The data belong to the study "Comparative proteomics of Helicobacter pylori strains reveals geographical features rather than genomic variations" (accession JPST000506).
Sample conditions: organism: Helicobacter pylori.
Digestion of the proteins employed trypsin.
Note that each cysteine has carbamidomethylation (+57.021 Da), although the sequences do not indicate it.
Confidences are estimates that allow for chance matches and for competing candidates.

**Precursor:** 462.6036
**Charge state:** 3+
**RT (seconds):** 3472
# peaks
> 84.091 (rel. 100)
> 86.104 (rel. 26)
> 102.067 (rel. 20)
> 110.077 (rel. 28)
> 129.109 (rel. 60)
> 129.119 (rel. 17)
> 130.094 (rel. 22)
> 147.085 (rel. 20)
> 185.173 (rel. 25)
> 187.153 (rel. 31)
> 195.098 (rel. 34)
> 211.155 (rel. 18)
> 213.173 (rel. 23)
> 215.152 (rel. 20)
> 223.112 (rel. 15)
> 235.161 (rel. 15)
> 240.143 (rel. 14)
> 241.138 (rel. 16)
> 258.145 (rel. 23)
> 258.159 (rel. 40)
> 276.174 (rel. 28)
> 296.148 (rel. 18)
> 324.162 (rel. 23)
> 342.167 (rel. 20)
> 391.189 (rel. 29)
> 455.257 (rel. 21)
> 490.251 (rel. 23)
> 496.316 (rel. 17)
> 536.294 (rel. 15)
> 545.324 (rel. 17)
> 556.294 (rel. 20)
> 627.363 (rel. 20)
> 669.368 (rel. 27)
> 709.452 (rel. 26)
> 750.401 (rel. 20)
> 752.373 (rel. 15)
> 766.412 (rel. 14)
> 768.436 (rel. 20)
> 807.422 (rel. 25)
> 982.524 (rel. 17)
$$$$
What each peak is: 258.145 is y2-H2O; 391.189 is y3; 490.251 is y4; 750.401 is y6; 766.412 is b7-NH3; 807.422 is y7
Proposed peptide: KVITHGFIVDEK
Probability: 0.90
Elemental formula: C64H104N16O18; Calculated mass: 1384.7715 Da; From protein: Isoleucine--tRNA ligase (ileS, P56456); Protein positions: 596-607